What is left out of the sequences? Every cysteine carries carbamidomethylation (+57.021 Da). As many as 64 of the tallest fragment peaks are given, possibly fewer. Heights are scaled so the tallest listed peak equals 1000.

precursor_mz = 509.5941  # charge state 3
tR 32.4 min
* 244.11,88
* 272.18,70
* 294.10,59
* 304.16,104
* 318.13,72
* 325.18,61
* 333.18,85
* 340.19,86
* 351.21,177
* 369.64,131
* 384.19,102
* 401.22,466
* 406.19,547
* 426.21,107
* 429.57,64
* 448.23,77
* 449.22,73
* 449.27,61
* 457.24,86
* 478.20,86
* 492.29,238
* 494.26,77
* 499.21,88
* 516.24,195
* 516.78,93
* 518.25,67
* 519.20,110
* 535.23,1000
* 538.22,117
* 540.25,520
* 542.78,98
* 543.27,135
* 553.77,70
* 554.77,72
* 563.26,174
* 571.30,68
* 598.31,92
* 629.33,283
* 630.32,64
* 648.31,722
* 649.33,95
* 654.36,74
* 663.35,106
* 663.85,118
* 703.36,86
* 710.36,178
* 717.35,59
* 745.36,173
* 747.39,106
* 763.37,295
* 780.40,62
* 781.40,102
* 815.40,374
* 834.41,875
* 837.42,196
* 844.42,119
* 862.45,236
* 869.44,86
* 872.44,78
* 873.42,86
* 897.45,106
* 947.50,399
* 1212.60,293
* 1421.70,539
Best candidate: SNLAGHLSVLEACR (99%)
Chemical formula: C63H107N21O21S | Monoisotopic mass: 1525.7671 Da | Error: -4.3 ppm | Cleavages seen: 10 of 13 | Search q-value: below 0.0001 | Organism: Caulobacter vibrioides | Precursor neutral mass: 1525.760 Da | Order not shown by the fragments: S1-N2, A12-R14
Assignments:
* 244.11,88 ?
* 272.18,70 ?
* 294.10,59 ?
* 304.16,104 ?
* 318.13,72 y2-NH3
* 325.18,61 ?
* 333.18,85 ?
* 340.19,86 ?
* 351.21,177 ?
* 369.64,131 ?
* 384.19,102 ?
* 401.22,466 ?
* 406.19,547 y3
* 426.21,107 ?
* 429.57,64 ?
* 448.23,77 ?
* 449.22,73 ?
* 449.27,61 ?
* 457.24,86 ?
* 478.20,86 ?
* 492.29,238 ?
* 494.26,77 ?
* 499.21,88 ?
* 516.24,195 ?
* 516.78,93 ?
* 518.25,67 ?
* 519.20,110 ?
* 535.23,1000 y4
* 538.22,117 ?
* 540.25,520 ?
* 542.78,98 y9++
* 543.27,135 ?
* 553.77,70 ?
* 554.77,72 ?
* 563.26,174 b6-NH3
* 571.30,68 y10++
* 598.31,92 y11-NH3++
* 629.33,283 ?
* 630.32,64 ?
* 648.31,722 y5
* 649.33,95 ?
* 654.36,74 y12-H2O++
* 663.35,106 y12++
* 663.85,118 y12++ isotope
* 703.36,86 ?
* 710.36,178 ?
* 717.35,59 ?
* 745.36,173 ?
* 747.39,106 y6
* 763.37,295 b8-NH3
* 780.40,62 b8
* 781.40,102 ?
* 815.40,374 ?
* 834.41,875 y7
* 837.42,196 ?
* 844.42,119 ?
* 862.45,236 b9-NH3
* 869.44,86 ?
* 872.44,78 ?
* 873.42,86 ?
* 897.45,106 ?
* 947.50,399 y8
* 1212.60,293 y11
* 1421.70,539 ?
Probably co-isolated: RPDGNIGWIDPER (3+), giving 304.16 = y2 | 401.22 = y3 | 516.24 = y4 | 540.25 = b5 | 710.36 = b7 | 815.40 = y6

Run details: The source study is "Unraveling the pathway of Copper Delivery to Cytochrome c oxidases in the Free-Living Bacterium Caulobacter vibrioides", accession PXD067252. Organism: Caulobacter vibrioides NA1000. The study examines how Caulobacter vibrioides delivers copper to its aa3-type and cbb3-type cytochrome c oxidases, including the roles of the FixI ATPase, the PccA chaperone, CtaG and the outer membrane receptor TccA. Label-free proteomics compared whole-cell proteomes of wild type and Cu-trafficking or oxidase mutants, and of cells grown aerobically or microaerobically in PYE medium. Experimental condition: strain: NA1000; material: whole cells. Enzymatic digestion was performed using trypsin. Data were collected on timsTOF Pro.